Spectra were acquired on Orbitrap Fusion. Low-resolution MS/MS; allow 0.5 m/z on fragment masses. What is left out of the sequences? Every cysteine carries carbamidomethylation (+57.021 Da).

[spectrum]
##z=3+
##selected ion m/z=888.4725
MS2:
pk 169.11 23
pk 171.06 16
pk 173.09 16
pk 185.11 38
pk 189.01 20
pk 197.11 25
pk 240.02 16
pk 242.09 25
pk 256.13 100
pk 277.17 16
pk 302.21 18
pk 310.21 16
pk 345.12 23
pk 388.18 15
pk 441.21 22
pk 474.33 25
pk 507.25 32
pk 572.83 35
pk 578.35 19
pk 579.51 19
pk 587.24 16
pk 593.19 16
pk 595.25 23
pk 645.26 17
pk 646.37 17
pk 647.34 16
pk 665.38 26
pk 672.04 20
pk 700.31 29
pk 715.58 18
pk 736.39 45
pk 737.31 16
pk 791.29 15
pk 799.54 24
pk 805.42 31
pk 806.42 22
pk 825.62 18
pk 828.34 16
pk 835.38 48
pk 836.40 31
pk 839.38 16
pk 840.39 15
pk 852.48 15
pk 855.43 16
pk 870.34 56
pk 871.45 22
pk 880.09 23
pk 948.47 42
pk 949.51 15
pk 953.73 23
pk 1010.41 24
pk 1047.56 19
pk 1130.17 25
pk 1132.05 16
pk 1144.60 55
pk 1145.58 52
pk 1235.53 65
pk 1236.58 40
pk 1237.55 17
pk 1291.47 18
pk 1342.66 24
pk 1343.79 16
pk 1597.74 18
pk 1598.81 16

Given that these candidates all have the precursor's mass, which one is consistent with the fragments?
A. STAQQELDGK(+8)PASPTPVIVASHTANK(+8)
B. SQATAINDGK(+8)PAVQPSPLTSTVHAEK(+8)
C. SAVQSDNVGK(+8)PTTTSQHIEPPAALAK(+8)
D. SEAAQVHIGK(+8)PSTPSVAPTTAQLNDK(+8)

Answer: A
Matched fragment ions of the b and y series: 21 for A, 5 for B, 5 for C and 4 for D.

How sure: 99%
Annotated peaks:
| m/z | ion |
|---|---|
| 441.21 | y4 |
| 578.35 | y5 +H |
| 665.38 | y6 +S |
| 736.39 | y7 +A |
| 835.38 | y8 +V |
| 948.47 | y9 +I |
| 1047.56 | y10 +V |
| 1144.60 | y11 +P |
| 1342.66 | y13 +PT |
| 672.04 | y13^2 |
| 715.58 | y14^2 +S |
| 1597.74 | y16 +PA |
| 799.54 | y16^2 |
| 953.73 | y19^2 +DGK(+8) |
| 1010.41 | y20^2 +L |
| 189.01 | b2 +ST |
| 388.18 | b4 +AQ |
| 645.26 | b6 +QE |
| 171.06 | b2-H2O |
| 242.09 | b3-H2O |
| 855.43 | b8-H2O |
| 737.31 | y7+i |
| 836.40 | y8+i |
| 949.51 | y9+i |
| 1343.79 | y13+i |
| 1598.81 | y16+i |